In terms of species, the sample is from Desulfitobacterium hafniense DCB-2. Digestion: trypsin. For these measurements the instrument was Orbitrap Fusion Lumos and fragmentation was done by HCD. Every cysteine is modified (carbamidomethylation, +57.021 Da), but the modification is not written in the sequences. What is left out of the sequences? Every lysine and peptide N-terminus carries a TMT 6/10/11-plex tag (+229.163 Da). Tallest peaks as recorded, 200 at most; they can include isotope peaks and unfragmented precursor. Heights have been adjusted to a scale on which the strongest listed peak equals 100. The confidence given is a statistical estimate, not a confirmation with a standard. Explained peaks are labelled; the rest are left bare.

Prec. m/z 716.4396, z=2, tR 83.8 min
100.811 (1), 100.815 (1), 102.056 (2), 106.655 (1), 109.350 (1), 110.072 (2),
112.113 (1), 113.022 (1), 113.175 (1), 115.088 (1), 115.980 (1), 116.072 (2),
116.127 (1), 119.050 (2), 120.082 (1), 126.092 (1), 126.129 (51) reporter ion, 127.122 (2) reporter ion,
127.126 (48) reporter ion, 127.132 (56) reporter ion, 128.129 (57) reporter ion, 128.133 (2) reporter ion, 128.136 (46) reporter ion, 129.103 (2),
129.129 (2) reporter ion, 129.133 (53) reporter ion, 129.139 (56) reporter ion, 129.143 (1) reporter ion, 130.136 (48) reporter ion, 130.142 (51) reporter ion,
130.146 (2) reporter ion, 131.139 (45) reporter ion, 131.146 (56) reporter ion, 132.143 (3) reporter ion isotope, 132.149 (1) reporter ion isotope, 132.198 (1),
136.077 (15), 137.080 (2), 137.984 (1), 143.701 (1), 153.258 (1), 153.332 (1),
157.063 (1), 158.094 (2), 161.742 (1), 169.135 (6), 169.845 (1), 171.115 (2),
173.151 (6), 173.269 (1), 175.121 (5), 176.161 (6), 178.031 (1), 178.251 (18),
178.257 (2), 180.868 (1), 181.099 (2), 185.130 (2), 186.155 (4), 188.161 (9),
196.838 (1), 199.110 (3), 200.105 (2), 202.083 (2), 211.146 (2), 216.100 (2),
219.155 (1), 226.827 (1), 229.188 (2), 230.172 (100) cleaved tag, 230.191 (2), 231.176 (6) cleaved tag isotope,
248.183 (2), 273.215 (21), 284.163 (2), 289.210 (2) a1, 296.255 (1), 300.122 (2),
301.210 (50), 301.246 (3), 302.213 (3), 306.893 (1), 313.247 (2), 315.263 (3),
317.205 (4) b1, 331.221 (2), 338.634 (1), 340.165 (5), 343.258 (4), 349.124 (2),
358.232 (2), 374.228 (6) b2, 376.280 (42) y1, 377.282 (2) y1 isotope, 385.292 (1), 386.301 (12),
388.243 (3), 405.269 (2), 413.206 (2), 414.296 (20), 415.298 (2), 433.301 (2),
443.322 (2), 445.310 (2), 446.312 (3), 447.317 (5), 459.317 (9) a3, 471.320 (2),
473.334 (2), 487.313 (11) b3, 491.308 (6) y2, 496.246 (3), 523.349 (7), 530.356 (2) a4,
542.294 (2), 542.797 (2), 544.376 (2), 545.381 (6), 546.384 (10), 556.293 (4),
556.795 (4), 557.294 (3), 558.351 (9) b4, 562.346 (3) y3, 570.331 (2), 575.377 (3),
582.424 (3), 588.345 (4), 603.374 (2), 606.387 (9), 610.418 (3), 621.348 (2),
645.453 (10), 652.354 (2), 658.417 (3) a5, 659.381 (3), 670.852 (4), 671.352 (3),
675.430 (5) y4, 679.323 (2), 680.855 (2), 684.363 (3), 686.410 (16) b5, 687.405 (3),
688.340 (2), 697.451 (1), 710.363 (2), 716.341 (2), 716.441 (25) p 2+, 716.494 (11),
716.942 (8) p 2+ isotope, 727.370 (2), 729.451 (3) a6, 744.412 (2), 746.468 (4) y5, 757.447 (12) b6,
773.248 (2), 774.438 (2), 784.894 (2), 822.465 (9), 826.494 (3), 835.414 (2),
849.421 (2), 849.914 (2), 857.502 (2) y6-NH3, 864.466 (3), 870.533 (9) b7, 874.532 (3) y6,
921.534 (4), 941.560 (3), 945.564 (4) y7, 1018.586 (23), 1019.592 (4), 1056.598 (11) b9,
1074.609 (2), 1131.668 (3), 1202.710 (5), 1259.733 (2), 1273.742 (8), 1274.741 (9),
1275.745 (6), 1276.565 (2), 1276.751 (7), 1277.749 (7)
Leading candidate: SGLAQALADK, probability 99%
PTMs: only the fixed ones
Molecular formula: C57[13C]8H112N14[15N]2O19
Mass error: +10.3 ppm
Matched intensity: 62%
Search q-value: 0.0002
Observed mass: 1430.865 Da
Residues whose order the peaks leave open: none